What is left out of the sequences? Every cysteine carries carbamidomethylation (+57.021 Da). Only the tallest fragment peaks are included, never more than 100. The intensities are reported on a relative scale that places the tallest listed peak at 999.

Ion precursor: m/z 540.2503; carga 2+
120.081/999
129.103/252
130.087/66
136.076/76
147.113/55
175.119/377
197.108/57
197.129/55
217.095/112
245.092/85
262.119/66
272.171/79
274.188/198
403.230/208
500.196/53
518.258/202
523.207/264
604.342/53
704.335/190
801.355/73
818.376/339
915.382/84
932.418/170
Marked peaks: 175.119 y(1) +R; 274.188 y(2) +V; 403.230 y(3) +E; 518.258 y(4) +D; 704.335 y(5) +W; 818.376 y(6) +N; 932.418 y(7) +N; 262.119 b(2) +FN; 801.355 y(6)-NH3; 245.092 b(2)-NH3; 120.081 Imm-F
Possible identities:
#1 FNNWDEVR, almost certain, 99%
Modifications: none; Elemental formula: C48H66N14O15; Mass error: +2.6 ppm; Matched intensity: 71%; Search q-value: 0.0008; From protein: NADPH-dependent 7-cyano-7-deazaguanine reductase (queF, Q8X6S9); Protein's organism: Escherichia coli; Order not shown by the fragments: none

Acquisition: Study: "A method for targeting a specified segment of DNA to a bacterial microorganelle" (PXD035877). Taxon: Escherichia coli. Sample details: strain: JW0336 (Keio collection, lacI deletion); material: affinity-purified Pdu microcompartments; treatment: L-arabinose induction; dose: 0.4% L-arabinose; time: 1 h induction; medium: M9 minimal medium with 0.2% glucose; extract: SDS-PAGE gel band tryptic digest; method: nanoLC C18, solariX XR FT-ICR, HCD MS/MS. For digestion, trypsin was used. The peptide ions were fragmented by HCD.